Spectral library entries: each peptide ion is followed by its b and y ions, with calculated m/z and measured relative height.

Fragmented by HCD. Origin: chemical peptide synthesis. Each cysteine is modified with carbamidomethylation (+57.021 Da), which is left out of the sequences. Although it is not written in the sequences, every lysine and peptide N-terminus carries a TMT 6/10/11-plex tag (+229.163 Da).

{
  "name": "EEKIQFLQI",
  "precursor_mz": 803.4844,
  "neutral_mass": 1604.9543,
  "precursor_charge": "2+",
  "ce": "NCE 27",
  "msms": [[260.1605, 6, "y2"], [359.2128, 3, "b1"], [373.2445, 2, "y3"], [479.8023, 3, "b4(2+)"], [488.2554, 4, "b2"], [520.3130, 2, "y4"], [543.8316, 15, "b5(2+)"], [617.3658, 29, "b6(2+)"], [648.3715, 1, "y5"], [673.9078, 65, "b7(2+)"], [737.9371, 100, "b8(2+)"], [845.5133, 2, "b3"], [958.5974, 3, "b4"], [1086.6559, 4, "b5"], [1118.7135, 2, "y7"], [1233.7244, 3, "b6"], [1247.7561, 1, "y8"], [1346.8083, 5, "b7"]]
}

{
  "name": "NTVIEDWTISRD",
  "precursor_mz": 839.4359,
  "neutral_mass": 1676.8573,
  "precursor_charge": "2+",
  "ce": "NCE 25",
  "msms": [[344.2131, 13, "b1"], [377.1779, 5, "y3"], [445.2608, 9, "b2"], [490.2620, 3, "y4"], [544.3292, 15, "b3"], [591.3097, 4, "y5"], [657.4133, 9, "b4"], [772.9172, 52, "b11(2+)"], [777.3890, 100, "y6"], [786.4559, 16, "b5"], [892.4159, 10, "y7"], [901.4828, 91, "b6"], [1021.4585, 5, "y8"], [1134.5426, 12, "y9"], [1233.6110, 7, "y10"], [1334.6587, 5, "y11"]]
}

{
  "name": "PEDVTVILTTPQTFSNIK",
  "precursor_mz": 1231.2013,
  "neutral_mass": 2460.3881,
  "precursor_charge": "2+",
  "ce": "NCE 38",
  "msms": [[376.2757, 98, "y1"], [456.2656, 22, "b2"], [489.3598, 22, "y2"], [571.2925, 100, "b3"], [603.4027, 15, "y3"], [670.3609, 27, "b4"], [690.4348, 27, "y4"], [771.4086, 59, "b5"], [837.5032, 12, "y5"], [870.4770, 59, "b6"], [938.5508, 13, "y6"], [983.5611, 50, "b7"], [1096.6451, 32, "b8"], [1163.6622, 23, "y8"], [1197.6929, 9, "b9"], [1264.7098, 9, "y9"]]
}